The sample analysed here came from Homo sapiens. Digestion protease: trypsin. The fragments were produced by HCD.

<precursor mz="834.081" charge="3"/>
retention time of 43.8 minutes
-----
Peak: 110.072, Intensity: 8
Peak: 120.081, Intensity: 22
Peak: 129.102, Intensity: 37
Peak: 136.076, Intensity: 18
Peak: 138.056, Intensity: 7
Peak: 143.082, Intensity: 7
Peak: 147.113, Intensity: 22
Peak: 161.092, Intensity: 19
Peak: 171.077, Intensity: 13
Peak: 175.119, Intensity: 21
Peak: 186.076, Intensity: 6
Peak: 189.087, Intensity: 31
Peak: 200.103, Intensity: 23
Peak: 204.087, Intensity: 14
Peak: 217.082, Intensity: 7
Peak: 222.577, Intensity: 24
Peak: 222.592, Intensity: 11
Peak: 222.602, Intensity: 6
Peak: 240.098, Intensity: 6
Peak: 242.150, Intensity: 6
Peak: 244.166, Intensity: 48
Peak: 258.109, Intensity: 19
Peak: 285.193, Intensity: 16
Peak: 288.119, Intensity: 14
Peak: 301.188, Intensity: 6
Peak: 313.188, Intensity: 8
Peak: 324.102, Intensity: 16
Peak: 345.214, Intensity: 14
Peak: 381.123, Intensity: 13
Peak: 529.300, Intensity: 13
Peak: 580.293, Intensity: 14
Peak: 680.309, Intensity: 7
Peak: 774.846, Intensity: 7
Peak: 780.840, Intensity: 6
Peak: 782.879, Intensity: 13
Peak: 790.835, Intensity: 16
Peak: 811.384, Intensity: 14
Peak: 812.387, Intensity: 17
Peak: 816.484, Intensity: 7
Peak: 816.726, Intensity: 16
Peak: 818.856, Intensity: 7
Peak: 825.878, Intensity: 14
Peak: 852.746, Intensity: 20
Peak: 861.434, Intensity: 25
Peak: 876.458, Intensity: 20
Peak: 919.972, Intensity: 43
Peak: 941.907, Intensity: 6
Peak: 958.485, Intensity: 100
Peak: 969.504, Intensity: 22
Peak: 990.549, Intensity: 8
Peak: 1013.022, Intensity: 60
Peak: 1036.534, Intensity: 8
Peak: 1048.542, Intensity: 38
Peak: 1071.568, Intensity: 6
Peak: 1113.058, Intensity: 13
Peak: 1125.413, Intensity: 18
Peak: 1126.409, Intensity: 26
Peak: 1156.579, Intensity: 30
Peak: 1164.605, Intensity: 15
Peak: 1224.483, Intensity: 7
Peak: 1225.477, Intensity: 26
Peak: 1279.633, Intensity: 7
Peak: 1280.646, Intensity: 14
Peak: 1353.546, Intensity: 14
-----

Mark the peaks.
147.113 (y1), 244.166 (y2), 345.214 (y3), 816.484 (y8), 990.549 (y10), 1164.605 (y12), 1279.633 (y13), 876.458 (y18^2+), 919.972 (y19^2+), 969.504 (y20^2+), 1013.022 (y21^2+), 1048.542 (y22^2+), 1113.058 (y23^2+), 1156.579 (y24^2+), 189.087 (b2), 129.102 (y1-H2O), 171.077 (b2-H2O), 258.109 (b3-H2O), 161.092 (a2), 288.119 (int(SEA))

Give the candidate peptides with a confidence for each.
TSSEASVSSSVAKN(+0.98)SSSSGTSLLTPK - very high

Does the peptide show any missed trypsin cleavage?
1, namely after K13.

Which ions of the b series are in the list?
b2.

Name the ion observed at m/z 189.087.
The ion b2 gives the peak at m/z 189.087; it corresponds to the first 2 residues (TS), charge 1+.

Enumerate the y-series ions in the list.
y1, y2, y3, y8, y10, y12, y13, y18, y19, y20, y21, y22, y23 and y24.